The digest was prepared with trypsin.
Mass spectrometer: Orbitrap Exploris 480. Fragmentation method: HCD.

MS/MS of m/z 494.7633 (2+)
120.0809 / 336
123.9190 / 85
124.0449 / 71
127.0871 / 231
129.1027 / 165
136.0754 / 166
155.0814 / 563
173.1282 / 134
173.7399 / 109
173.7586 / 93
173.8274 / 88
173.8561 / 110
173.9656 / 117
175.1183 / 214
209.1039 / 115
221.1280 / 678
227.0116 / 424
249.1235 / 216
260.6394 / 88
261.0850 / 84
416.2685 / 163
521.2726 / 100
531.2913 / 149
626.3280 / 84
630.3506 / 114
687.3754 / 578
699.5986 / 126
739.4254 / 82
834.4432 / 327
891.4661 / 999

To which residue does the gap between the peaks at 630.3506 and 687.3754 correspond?
The separation is 57.0248, consistent with glycine (G) at residue mass 57.0215.

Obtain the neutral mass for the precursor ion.
(m/z − 1.00728) × 2 = 987.512 Da.

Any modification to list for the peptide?
No, there is none to report.

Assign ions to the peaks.
120.08,F immonium
127.09,a2
155.08,b2
175.12,y1
531.29,y4
630.35,y5
687.38,y6
834.44,y7
891.47,y8

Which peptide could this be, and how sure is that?
PGFGVDQLR (0.99)

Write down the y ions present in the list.
y1, y4, y5, y6, y7 and y8.